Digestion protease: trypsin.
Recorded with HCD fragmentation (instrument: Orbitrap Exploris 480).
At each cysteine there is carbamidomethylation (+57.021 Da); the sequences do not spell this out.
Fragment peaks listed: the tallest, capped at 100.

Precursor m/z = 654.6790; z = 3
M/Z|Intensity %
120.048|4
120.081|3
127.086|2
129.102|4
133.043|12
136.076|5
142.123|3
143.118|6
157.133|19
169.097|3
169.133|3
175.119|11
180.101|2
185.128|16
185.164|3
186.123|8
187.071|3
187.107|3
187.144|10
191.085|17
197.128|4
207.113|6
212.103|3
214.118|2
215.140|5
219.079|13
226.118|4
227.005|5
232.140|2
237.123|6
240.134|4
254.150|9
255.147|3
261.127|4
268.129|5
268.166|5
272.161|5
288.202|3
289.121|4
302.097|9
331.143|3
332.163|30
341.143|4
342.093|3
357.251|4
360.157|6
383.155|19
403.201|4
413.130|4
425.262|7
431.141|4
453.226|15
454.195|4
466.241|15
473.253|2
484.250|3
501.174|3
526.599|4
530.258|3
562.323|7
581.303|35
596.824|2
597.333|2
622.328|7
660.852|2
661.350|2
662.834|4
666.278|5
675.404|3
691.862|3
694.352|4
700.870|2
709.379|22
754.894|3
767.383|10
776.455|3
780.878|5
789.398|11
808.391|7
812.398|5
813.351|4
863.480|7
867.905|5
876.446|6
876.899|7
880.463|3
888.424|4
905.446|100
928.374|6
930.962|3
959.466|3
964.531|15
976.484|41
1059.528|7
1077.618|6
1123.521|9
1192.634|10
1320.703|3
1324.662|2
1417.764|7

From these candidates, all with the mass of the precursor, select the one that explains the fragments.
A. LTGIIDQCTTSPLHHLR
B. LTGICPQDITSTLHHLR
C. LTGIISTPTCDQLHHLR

Answer: B

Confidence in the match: 99%
Explained peaks: imm. C(cam) 133.04, y1 175.12, a2 187.14, b2-H2O 197.13, b2 215.14, b3-H2O 254.15, b3 272.16, y2 288.20, internal GIC 331.14, internal PQD 341.14, y3 425.26, internal CPQD 501.17, y4 562.32, y10(2+) 596.82, y11(2+) 660.85, y11(2+) M+1 661.35, y5 675.40, y12-NH3(2+) 700.87, y12(2+) 709.38, y6 776.46, y13-NH3(2+) 780.88, y13(2+) 789.40, y7 863.48, y8 964.53, y9 1077.62, y10 1192.63, y11 1320.70, y12 1417.76